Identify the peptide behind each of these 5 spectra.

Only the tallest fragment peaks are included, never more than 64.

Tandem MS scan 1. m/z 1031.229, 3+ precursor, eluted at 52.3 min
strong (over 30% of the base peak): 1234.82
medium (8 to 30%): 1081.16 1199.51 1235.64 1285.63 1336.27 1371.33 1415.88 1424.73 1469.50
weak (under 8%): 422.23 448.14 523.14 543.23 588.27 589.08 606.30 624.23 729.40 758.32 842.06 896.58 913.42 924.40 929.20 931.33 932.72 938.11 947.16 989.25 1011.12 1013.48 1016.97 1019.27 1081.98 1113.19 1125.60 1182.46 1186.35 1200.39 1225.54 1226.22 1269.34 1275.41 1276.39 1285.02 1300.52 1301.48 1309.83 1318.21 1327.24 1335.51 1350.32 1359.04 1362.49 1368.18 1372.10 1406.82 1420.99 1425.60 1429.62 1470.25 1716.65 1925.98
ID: GPPVATTPPLPPHLSAEETPLFLADSVIPK
Estimated probability: 99%
Elemental formula: C144H227N33O42
Monoisotopic mass: 3090.6641 Da
Intensity explained: 67%
Peaks accounted for:
729.40  y(7)
1199.51  y(11)
1429.62  y(13)
1081.16  y(20)^2+
1186.35  y(22)^2+
1234.82  y(23)^2+
1285.63  y(24)^2+
1371.33  y(26)^2+
1469.50  y(28)^2+
624.23  b(7)
931.33  b(10)
947.16  b(19)^2+
1275.41  b(25)^2+
1368.18  b(27)^2+
1424.73  b(28)^2+
606.30  b(7)-18
913.42  b(10)-18
938.11  b(19)-18^2+
1415.88  b(28)-18^2+
1200.39  y(11) isotope

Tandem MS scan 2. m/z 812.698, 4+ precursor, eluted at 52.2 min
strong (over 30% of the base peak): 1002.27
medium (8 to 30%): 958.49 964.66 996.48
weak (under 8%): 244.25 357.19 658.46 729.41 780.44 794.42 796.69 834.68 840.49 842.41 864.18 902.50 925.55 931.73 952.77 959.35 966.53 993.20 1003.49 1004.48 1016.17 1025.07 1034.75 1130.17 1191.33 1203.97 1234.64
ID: RGPPVATTPPLPPHLSAEETPLFLADSVIPK
Estimated probability: 90%
Elemental formula: C150H239N37O43
Monoisotopic mass: 3246.7652 Da
Intensity explained: 87%
Peaks accounted for:
357.19  y(3)
729.41  y(7)
780.44  b(8)
1025.07  b(20)^2+
1130.17  b(22)^2+
1203.97  b(23)^2+
840.49  b(24)^3+
864.18  b(25)^3+
902.50  b(26)^3+
931.73  b(27)^3+
964.66  b(28)^3+
1002.27  b(29)^3+
1034.75  b(30)^3+
958.49  b(28)-18^3+
996.48  b(29)-18^3+

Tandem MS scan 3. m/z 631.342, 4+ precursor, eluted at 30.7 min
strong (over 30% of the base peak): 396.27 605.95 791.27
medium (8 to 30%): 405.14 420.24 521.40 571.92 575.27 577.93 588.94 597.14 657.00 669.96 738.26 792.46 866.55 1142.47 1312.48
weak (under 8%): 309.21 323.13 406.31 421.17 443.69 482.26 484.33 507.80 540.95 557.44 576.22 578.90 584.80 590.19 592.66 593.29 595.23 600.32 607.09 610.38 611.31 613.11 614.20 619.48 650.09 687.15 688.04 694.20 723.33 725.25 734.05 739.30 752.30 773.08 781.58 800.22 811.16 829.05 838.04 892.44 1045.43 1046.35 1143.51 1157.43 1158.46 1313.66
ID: GLPPPLPQQQQQPPPQPPPQQPK
Estimated probability: 90%
Elemental formula: C115H180N32O32
Monoisotopic mass: 2521.3441 Da
Intensity explained: 55%
Peaks accounted for:
597.14  y(5)
694.20  y(6)
791.27  y(7)
396.27  y(7)^2+
605.95  y(11)^2+
669.96  y(12)^2+
575.27  b(6)
800.22  b(8)
592.66  b(11)^2+
1312.48  b(12)
657.00  b(12)^2+
866.55  b(16)^2+
576.22  b(6) isotope
792.46  y(7) isotope
1313.66  b(12) isotope

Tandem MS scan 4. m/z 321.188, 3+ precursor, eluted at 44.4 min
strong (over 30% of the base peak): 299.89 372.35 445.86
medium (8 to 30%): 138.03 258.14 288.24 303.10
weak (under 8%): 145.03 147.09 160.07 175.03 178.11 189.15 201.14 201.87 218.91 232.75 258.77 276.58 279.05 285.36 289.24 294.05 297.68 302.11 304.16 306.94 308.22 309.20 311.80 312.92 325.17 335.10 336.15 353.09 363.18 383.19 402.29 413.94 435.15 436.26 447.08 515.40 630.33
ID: AM[Oxidation]LDIVKR
Estimated probability: 99%
Elemental formula: C41H76N12O12S
Monoisotopic mass: 960.5426 Da
Intensity explained: 41%
Peaks accounted for:
303.10  y(2)
402.29  y(3)
515.40  y(4)
258.14  y(4)^2+
372.35  y(6)^2+
445.86  y(7)^2+
218.91  b(2)

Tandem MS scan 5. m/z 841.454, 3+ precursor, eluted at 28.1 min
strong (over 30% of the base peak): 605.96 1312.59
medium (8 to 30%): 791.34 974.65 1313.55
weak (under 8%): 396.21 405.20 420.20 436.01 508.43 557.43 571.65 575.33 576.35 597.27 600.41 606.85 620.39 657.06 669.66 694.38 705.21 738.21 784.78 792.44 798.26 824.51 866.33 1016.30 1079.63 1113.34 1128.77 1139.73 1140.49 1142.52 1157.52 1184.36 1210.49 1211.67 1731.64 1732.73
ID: GLPPPLPQQQQQPPPQPPPQQPK
Estimated probability: 90%
Elemental formula: C115H180N32O32
Monoisotopic mass: 2521.3441 Da
Intensity explained: 85%
Peaks accounted for:
791.34  y(7)
396.21  y(7)^2+
1016.30  y(9)
1113.34  y(10)
1210.49  y(11)
605.96  y(11)^2+
974.65  y(17)^2+
575.33  b(6)
1184.36  b(11)
1312.59  b(12)
657.06  b(12)^2+
1731.64  b(16)
866.33  b(16)^2+
576.35  b(6) isotope
792.44  y(7) isotope
1211.67  y(11) isotope
1313.55  b(12) isotope
1732.73  b(16) isotope

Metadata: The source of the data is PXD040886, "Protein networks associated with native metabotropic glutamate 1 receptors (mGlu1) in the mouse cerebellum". Sample organism: Mus musculus. The study identifies proteins associated with native metabotropic glutamate receptor 1 (mGlu1) in mouse cerebellum by co-immunoprecipitation with anti-mGlu1α antibodies followed by LC-MS/MS. Immunoprecipitations from wild-type cerebellum were compared with those from Grm1 knockout cerebellum, which served as controls for nonspecific binding, using two antibodies (rabbit and guinea pig). Enzyme used for proteolysis: trypsin. Fragment spectra were generated by CID and measured on LTQ Orbitrap. The fragment scans are low resolution (about ±0.5 m/z).